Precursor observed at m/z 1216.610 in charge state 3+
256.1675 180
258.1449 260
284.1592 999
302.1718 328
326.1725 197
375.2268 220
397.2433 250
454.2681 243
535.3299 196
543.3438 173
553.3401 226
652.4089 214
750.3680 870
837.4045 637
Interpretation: TLSLGVVVPDITFELAKNDEDMYLFSPYDVEK (60%); or none of these (40%)
Measured neutral mass: 3646.808 Da
Assigned peaks: 256.17 is internal GVV | 258.14 is y2-H2O+ | 284.16 is b3-H2O+ | 302.17 is b3+ | 326.17 is internal PDI | 375.23 is y3+ | 397.24 is b4-H2O+ | 454.27 is b5-H2O+ | 553.34 is b6-H2O+ | 652.41 is b7-H2O+ | 750.37 is y6+ | 837.40 is y7+

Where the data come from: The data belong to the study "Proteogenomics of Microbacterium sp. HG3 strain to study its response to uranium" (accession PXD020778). This one is from Microbacterium sp. Recorded for this sample: strain: HG3. enzyme=trypsin. Mass spectrometer used: Q Exactive HF.